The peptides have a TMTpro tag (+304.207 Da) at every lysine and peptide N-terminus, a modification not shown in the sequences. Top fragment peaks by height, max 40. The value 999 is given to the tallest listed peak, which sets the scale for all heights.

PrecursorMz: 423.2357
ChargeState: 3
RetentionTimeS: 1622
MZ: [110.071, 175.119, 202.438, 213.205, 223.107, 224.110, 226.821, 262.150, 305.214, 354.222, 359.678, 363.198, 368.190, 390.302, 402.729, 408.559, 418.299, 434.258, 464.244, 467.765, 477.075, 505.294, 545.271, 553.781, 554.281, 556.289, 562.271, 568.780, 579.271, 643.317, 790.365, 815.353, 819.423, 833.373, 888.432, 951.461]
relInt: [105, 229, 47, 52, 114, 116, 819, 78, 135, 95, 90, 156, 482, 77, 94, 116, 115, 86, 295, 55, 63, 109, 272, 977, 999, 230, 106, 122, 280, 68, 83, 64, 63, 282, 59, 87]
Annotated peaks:
y1 +R: 175.119
y2 +S: 262.150
y3 +T: 363.198
y4 +T: 464.244
y5 +D: 579.271
y6(2+) +R: 368.190
b1 +I: 418.299
b4(2+) +DRD: 402.729
y4-17(2+): 224.110
y6-17(2+): 359.678
y7-17: 833.373
a1: 390.302
tag ion: 305.214
Best match: IDRDTTSR [99%]
PTMs: only the fixed ones; Chemical formula: C45[13C]7H91N15[15N]2O19; Theoretical neutral mass: 1266.6853 Da; Explained intensity: 34%; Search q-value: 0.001

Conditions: The digest was prepared with trypsin. The instrument was Orbitrap Fusion Lumos.